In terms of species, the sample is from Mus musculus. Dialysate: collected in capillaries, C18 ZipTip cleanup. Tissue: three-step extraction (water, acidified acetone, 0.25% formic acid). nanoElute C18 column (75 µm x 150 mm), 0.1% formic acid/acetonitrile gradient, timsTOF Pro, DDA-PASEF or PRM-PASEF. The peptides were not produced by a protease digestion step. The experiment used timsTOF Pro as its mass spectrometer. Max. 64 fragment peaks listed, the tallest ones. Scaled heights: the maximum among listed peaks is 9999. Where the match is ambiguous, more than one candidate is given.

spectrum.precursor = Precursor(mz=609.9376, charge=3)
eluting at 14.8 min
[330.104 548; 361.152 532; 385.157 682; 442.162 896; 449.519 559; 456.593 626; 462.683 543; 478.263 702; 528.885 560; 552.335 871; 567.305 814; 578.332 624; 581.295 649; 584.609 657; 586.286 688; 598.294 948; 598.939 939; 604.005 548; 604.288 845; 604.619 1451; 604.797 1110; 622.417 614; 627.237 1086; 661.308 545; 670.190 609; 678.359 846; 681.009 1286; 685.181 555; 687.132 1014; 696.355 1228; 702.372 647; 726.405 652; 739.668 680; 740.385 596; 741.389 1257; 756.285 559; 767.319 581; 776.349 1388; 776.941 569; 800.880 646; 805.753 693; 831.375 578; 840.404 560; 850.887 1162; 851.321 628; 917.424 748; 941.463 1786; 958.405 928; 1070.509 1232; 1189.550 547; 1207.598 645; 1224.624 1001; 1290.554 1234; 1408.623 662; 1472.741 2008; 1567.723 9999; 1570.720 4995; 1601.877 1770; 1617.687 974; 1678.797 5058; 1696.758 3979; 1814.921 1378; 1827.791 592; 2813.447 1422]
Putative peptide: MESCGIHETTFNSIMK, high, 90%
Modifications: none | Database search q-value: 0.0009 | Observed mass: 1826.791 Da | Residues the ladder does not order: S3-I6, T9-N12, S13-K16
Annotation:
[330.104 548 <b3-H2O>; 361.152 532 <int. SCGI>; 385.157 682 <unassigned>; 442.162 896 <unassigned>; 449.519 559 <unassigned>; 456.593 626 <unassigned>; 462.683 543 <unassigned>; 478.263 702 <y4>; 528.885 560 <unassigned>; 552.335 871 <unassigned>; 567.305 814 <unassigned>; 578.332 624 <unassigned>; 581.295 649 <unassigned>; 584.609 657 <unassigned>; 586.286 688 <unassigned>; 598.294 948 <unassigned>; 598.939 939 <unassigned>; 604.005 548 <unassigned>; 604.288 845 <y10²⁺>; 604.619 1451 <unassigned>; 604.797 1110 <unassigned>; 622.417 614 <unassigned>; 627.237 1086 <unassigned>; 661.308 545 <unassigned>; 670.190 609 <unassigned>; 678.359 846 <unassigned>; 681.009 1286 <unassigned>; 685.181 555 <unassigned>; 687.132 1014 <unassigned>; 696.355 1228 <unassigned>; 702.372 647 <unassigned>; 726.405 652 <unassigned>; 739.668 680 <unassigned>; 740.385 596 <unassigned>; 741.389 1257 <unassigned>; 756.285 559 <unassigned>; 767.319 581 <b14-NH3²⁺>; 776.349 1388 <unassigned>; 776.941 569 <unassigned>; 800.880 646 <unassigned>; 805.753 693 <unassigned>; 831.375 578 <unassigned>; 840.404 560 <unassigned>; 850.887 1162 <unassigned>; 851.321 628 <unassigned>; 917.424 748 <unassigned>; 941.463 1786 <y8>; 958.405 928 <unassigned>; 1070.509 1232 <y9>; 1189.550 547 <y10-H2O>; 1207.598 645 <y10>; 1224.624 1001 <unassigned>; 1290.554 1234 <unassigned>; 1408.623 662 <unassigned>; 1472.741 2008 <unassigned>; 1567.723 9999 <y14>; 1570.720 4995 <unassigned>; 1601.877 1770 <unassigned>; 1617.687 974 <unassigned>; 1678.797 5058 <unassigned>; 1696.758 3979 <y15>; 1814.921 1378 <unassigned>; 1827.791 592 <precursor>; 2813.447 1422 <unassigned>]